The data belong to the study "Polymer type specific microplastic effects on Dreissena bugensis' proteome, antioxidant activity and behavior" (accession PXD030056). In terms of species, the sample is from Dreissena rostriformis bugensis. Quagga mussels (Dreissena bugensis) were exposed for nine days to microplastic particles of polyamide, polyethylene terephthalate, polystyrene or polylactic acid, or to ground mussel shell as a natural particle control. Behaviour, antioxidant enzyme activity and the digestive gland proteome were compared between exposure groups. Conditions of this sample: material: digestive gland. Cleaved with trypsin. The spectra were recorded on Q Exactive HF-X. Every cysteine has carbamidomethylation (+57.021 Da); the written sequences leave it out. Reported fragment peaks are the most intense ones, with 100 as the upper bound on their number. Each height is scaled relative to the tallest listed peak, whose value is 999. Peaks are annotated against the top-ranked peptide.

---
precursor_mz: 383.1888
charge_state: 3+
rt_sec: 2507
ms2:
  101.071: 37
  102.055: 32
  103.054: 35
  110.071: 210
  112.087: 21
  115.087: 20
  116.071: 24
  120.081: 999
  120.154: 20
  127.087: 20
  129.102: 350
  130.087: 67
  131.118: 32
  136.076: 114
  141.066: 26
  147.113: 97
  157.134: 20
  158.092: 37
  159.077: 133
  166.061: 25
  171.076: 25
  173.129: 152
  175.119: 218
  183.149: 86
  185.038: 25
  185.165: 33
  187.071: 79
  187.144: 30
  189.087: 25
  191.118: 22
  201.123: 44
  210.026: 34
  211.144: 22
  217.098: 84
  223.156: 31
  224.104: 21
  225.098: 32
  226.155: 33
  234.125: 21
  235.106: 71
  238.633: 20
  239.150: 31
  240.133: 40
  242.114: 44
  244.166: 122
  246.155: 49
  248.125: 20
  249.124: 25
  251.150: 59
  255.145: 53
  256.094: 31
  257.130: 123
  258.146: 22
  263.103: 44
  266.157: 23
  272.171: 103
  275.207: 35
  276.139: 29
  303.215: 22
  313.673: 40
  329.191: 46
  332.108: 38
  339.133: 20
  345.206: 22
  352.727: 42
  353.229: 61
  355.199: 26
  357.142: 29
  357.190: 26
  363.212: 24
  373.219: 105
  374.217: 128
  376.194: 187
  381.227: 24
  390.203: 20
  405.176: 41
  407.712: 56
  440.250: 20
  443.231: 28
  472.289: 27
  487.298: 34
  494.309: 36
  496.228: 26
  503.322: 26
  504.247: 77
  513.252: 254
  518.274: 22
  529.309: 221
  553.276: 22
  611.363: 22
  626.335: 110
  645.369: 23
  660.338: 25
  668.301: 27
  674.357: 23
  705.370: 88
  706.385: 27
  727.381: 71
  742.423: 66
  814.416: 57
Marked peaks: 175.119 (y1), 376.194 (y3), 513.252 (y4), 257.130 (y4++), 626.335 (y5), 313.673 (y5++), 727.381 (y6), 814.416 (y7), 407.712 (y7++), 443.231 (y8++), 263.103 (b2), 158.092 (y1-NH3), 496.228 (y4-NH3), 248.125 (y4-H2O++), 235.106 (a2), 110.071 (imm(H)), 112.087 (imm(R-NH3)), 120.081 (imm(F))
Suggested sequence: FDASTLHSNR
Confidence: 99%
Close rivals: none
Modifications: none; Chemical formula: C48H74N16O17; Calculated monoisotopic mass: 1146.5418 Da; Precursor mass error: +2.4 ppm; Share of listed intensity explained: 39%; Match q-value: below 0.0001; Observed mass: 1146.545 Da; Residues the ladder does not order: F1-D2, S8-N9